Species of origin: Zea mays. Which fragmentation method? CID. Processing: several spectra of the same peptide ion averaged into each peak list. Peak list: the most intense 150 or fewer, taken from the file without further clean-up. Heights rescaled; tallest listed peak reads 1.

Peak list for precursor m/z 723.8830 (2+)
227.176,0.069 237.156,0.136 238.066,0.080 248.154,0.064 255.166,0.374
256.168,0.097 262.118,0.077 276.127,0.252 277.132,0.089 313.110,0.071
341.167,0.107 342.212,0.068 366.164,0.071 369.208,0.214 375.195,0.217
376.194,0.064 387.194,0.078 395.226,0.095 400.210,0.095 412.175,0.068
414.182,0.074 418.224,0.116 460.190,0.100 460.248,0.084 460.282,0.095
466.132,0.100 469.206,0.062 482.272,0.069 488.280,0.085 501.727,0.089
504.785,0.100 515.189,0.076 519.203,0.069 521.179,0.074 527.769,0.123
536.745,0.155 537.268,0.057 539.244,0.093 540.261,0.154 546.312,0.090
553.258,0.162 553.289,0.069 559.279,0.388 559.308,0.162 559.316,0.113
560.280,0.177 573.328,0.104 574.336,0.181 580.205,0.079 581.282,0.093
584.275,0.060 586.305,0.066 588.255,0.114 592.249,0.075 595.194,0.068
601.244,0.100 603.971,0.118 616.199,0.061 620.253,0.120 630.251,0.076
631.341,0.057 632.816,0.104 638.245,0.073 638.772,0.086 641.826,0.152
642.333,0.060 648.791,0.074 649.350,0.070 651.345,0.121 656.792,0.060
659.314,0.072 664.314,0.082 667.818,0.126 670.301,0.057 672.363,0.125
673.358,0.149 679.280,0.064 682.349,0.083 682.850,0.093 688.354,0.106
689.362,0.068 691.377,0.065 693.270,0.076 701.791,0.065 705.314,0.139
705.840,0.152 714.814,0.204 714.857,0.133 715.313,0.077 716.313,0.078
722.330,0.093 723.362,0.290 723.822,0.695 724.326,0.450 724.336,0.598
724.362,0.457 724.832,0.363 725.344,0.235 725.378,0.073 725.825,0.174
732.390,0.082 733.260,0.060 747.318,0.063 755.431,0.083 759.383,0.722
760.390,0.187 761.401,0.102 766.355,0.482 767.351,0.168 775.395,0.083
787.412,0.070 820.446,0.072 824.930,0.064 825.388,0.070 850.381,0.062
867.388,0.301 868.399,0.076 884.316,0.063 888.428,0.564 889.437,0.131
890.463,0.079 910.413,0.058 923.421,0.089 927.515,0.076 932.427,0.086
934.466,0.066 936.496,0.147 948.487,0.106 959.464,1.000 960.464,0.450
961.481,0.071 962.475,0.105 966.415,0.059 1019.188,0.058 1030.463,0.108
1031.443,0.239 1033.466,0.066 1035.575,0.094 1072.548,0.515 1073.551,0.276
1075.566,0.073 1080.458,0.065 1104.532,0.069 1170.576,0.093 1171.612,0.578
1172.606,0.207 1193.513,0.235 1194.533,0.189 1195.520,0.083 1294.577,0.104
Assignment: FQVLAESLPESAR [secure, 99%]
PTMs: none; Chemical formula: C64H103N17O21; Theoretical neutral mass: 1445.7514 Da; Intensity explained: 33%; Bonds covered: 7 of 12
Fragment assignments:
- y5, 559.279
- y6, 672.363
- y7, 759.383
- y8, 888.428
- y9, 959.464
- y10, 1072.548
- y11, 1171.612
- y11^2, 586.305
- b2, 276.127
- b3, 375.195
- b4, 488.280
- b5, 559.316
- b6, 688.354
- b7, 775.395
- y10-H2O^2, 527.769
- y12-NH3^2, 641.826
- a4, 460.282
- precursor-H2O^2, 714.857
- b2 M+1, 277.132
- b3 M+1, 376.194
- y5 M+1, 560.280
- y12-NH3^2 M+1, 642.333
- b6 M+1, 689.362
- y7 M+1, 760.390
- y7 M+2, 761.401
- y8 M+1, 889.437
- y9 M+1, 960.464
- y9 M+2, 961.481
- y10 M+1, 1073.551
- y11 M+1, 1172.606